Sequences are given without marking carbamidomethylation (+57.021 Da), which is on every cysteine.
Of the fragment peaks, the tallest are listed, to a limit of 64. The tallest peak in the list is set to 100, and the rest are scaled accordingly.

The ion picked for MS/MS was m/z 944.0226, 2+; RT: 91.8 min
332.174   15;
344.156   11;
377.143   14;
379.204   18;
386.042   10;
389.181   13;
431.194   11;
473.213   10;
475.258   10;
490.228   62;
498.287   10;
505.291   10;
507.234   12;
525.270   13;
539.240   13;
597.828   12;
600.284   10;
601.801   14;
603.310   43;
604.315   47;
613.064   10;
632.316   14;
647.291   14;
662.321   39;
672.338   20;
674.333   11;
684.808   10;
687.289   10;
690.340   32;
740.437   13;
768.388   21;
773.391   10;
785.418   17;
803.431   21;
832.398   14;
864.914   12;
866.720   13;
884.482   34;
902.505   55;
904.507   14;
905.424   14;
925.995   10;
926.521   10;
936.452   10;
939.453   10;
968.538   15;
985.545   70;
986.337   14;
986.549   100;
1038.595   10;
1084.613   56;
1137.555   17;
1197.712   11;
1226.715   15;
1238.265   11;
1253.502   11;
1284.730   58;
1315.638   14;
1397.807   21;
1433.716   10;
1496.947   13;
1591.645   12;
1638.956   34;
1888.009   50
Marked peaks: 662.321 y_5, 985.545 y_8, 1084.613 y_9, 1197.712 y_10, 1284.730 y_11, 1397.807 y_12, 1638.956 y_14, 490.228 b_4, 603.310 b_5, 690.340 b_6, 803.431 b_7, 902.505 b_8, 968.538 y_8-NH3, 473.213 b_4-NH3, 672.338 b_6-H2O, 785.418 b_7-H2O, 884.482 b_8-H2O, 389.181 int M[Oxidation]LQ
Ranked matches:
- TM[Oxidation]LQISIVPIINNWTK (confidence 0.90)
Modified residues: oxidation on M2
Elemental formula: C86H143N21O24S
Theoretical neutral mass: 1886.0336 Da
Explained intensity: 46%
Cleavages seen: 7 of 15
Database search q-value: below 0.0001
Neutral mass: 1886.031 Da
Stretches of unproven order: T1-M2, L3-Q4, P9-I11, N12-K16

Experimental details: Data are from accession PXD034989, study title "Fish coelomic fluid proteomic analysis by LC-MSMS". The protein sample was treated with trypsin for digestion. Instrument | timsTOF Pro.